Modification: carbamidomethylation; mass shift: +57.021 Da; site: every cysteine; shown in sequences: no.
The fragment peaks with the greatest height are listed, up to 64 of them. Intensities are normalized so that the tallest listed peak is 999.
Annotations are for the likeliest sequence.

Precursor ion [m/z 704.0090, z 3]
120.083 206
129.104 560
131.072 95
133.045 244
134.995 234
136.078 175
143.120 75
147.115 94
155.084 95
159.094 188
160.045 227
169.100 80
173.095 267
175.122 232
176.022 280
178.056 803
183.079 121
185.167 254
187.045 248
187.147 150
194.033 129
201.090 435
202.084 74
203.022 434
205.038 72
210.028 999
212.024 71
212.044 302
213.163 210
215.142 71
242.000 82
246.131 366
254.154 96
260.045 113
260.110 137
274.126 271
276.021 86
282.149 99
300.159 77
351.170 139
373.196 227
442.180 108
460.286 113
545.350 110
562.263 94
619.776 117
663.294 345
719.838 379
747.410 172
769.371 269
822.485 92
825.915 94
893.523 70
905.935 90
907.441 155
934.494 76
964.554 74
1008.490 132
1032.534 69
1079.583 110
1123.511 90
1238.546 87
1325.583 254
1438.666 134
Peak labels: y1 175.122, y4 545.350, y6 747.410, y7 907.441, y8 1008.490, y9 1123.511, y9++ 562.263, y10 1238.546, y10++ 619.776, y11 1325.583, y11++ 663.294, y12 1438.666, y12++ 719.838, y13++ 769.371, y14++ 825.915, y15++ 905.935, b2 201.090, b3 300.159, b2-H2O 183.079, b3-H2O 282.149, b4-H2O 442.180, a2 173.095, int VCI 373.196, immonium C(cam) 133.045
Peptide: EAVCIVLSDDTCSDEKIR (90%)
Modified residues: only the fixed ones
Formula: C85H144N24O34S2
Error: +15.8 ppm
Share of listed intensity explained: 35%
Bond coverage: 13 of 17
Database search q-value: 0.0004
Organism: Mus musculus
Precursor neutral mass: 2109.005 Da

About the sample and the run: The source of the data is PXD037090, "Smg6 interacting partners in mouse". The sample comes from Mus musculus. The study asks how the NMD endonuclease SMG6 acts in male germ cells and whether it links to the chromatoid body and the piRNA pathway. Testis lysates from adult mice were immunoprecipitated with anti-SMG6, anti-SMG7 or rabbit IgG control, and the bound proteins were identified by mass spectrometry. For digestion, trypsin was used. MS2 spectra: HCD, acquired on LTQ Orbitrap Elite.